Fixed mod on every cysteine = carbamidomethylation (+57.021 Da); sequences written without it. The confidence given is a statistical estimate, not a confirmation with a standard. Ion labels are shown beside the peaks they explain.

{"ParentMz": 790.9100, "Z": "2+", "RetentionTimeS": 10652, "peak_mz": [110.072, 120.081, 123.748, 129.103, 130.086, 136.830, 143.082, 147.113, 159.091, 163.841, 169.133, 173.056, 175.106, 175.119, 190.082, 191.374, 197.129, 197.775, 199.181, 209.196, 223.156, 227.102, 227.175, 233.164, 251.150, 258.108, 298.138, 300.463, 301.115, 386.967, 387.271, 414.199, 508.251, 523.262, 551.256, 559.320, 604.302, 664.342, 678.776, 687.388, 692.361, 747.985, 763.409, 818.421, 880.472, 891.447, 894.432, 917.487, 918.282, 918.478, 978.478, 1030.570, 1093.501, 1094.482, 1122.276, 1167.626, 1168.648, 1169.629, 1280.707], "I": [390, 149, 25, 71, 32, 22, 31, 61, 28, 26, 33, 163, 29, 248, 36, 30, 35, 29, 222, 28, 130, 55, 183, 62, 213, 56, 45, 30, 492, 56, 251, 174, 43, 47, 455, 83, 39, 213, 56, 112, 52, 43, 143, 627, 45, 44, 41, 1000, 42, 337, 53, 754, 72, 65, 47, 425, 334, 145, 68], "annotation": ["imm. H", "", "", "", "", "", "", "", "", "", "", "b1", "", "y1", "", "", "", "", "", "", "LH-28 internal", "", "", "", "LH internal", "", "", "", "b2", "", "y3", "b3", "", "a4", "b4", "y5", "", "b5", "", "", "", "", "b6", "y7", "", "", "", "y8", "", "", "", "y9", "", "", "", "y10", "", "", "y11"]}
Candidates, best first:
#1 (carb)-EQLHLVMQGDVIR, 0.90
PTMs: carbamylation on the N-terminus; Elemental formula: C67H113N21O21S; Calculated mass: 1579.8141 Da; Cleavages seen: 9 of 12; Source protein: Myb-binding protein 1A (MYBBP1A, Q9BQG0); Neutral mass: 1579.805 Da; Order not fixed by the main ion series: M7-Q8, G9-D10, V11-I12

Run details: This sample is of Homo sapiens origin. Digestion of the proteins employed trypsin. Method used for fragmentation: HCD.